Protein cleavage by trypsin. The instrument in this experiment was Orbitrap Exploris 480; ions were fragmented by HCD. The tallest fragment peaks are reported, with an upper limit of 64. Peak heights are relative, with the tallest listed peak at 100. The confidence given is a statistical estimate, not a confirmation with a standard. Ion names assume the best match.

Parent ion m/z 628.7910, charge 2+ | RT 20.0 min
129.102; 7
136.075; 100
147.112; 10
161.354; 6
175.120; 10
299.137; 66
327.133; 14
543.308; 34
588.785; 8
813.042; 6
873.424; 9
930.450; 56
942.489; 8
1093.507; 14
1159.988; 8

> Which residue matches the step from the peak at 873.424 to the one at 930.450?
Difference 57.026, in line with glycine (G) (residue mass 57.021).

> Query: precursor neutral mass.
Neutral mass: 1255.567 Da; formula: (m/z − 1.00728) × 2.

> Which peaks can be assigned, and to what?
129.102 is y1-H2O; 136.075 is Imm-Y; 147.112 is y1; 299.137 is a2; 327.133 is b2; 543.308 is y5; 873.424 is y8; 930.450 is y9; 1093.507 is y10

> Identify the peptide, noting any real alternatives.
YYGTNDPVAEK
Estimated confidence: 0.99

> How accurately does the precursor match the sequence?
Theoretical m/z 628.7933; mass error -3.7 ppm.

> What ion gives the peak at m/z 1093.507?
m/z 1093.507 represents y10, namely the last 10 residues (YGTNDPVAEK), charge 1+.

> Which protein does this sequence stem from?
Pre-mRNA-splicing factor RBM22 (rbm-22, Q22412), residues 205 to 215.